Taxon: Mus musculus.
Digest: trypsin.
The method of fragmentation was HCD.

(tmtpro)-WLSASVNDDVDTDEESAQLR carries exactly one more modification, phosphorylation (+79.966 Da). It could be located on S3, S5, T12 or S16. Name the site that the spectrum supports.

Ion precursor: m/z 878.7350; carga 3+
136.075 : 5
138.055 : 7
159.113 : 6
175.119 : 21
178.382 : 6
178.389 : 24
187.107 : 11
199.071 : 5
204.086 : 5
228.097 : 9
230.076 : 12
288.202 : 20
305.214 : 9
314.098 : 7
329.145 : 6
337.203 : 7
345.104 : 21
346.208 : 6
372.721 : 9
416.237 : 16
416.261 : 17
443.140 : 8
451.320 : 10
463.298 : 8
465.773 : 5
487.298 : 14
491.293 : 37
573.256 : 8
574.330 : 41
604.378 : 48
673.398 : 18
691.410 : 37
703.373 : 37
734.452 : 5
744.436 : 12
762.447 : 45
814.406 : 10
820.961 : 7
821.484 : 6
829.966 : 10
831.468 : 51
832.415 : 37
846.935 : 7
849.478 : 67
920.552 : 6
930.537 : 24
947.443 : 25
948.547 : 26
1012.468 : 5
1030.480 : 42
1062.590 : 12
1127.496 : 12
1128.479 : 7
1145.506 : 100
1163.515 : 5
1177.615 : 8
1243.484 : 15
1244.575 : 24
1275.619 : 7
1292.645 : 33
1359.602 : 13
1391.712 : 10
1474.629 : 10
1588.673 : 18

A modification at T12 accounts for y5 at 574.330, y6 at 703.373 and y7 at 832.415, whereas one at S16 does not. The signal assigned to b5 at 849.478, b6 at 948.547 and b9 at 1292.645 is compatible with T12 and not with S5. T12 accounts for b3 at 691.410, b4 at 762.447 and b5 at 849.478, which S3 cannot do. Site assignment: T12 ((tmtpro)-WLSASVNDDVDT(ph)DEESAQLR).

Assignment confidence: 0.99
Identified fragments: internal-SV-CO (159.113) | y1 (175.119) | internal-SV (187.107) | internal-ND (230.076) | y2 (288.202) | intact tag (305.214) | internal-VND (329.145) | internal-NDD (345.104) | y3 (416.261) | a1 (463.298) | y4 (487.298) | b1 (491.293) | y10-H3PO4 2+ (573.256) | y5 (574.330) | b2 (604.378) | b3-H2O (673.398) | b3 (691.410) | y6 (703.373) | a4 (734.452) | b4-H2O (744.436) | b4 (762.447) | y7-H2O (814.406) | a5 (821.484) | b5-H2O (831.468) | y7 (832.415) | b5 (849.478) | a6 (920.552) | b6-H2O (930.537) | y8 (947.443) | b6 (948.547) | y9-H3PO4 (1030.480) | b7 (1062.590) | y10-H3PO4 (1145.506) | b8 (1177.615) | y10 (1243.484) | y11-H3PO4 (1244.575) | b9-NH3 (1275.619) | b9 (1292.645) | y12-H3PO4 (1359.602) | b10 (1391.712) | y13-H3PO4 (1474.629) | y14-H3PO4 (1588.673)